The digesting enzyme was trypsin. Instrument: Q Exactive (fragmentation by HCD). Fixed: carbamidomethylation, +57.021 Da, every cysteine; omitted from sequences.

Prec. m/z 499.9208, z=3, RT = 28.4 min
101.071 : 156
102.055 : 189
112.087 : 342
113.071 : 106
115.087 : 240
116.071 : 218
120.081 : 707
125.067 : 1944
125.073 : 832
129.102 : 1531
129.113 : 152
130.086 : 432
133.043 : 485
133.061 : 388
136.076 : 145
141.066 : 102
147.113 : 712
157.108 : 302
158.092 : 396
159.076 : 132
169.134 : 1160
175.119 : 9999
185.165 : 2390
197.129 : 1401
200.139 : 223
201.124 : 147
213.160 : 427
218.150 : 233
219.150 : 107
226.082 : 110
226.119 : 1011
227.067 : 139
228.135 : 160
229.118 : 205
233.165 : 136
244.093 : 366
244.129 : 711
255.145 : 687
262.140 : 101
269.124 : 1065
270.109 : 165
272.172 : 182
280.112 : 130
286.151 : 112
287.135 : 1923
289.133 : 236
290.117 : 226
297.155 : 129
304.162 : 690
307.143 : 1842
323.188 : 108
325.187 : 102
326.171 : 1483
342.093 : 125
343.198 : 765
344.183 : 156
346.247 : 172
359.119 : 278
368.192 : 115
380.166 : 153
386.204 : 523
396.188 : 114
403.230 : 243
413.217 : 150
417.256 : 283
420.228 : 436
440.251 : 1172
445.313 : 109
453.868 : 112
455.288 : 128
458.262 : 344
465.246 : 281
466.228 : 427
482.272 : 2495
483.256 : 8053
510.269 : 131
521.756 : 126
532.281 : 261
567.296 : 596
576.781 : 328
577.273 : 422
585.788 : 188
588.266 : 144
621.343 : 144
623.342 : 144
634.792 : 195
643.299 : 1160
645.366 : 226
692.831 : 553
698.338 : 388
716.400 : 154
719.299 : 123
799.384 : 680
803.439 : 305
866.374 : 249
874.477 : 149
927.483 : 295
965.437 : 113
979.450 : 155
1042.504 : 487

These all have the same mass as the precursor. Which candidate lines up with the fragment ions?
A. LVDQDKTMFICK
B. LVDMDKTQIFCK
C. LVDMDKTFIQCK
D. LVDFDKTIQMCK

Result: A, LVDQDKTMFICK. b and y ions matched in the spectrum: 14 for A, 8 for B, 7 for C and 6 for D.

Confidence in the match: secure, 99%
Peak labels: 185.165: a2, 307.143: y2, 129.102: y1-H2O, 643.299: y10 2+, 147.113: y1, 120.081: immonium F, 799.384: y6, 567.296: y4, 692.831: y11 2+, 1042.504: y8, 133.043: immonium C(cam), 420.228: y3, 130.086: y1-NH3, 213.160: b2, 466.228: b8 2+, 577.273: y9-NH3 2+, 698.338: y5, 576.781: y9-H2O 2+, 927.483: y7, 359.119: int. DQD, 289.133: y2-H2O, 290.117: y2-NH3, 634.792: y10-NH3 2+, 585.788: y9 2+, 101.071: immonium Q, 380.166: int. TMF, 521.756: y8 2+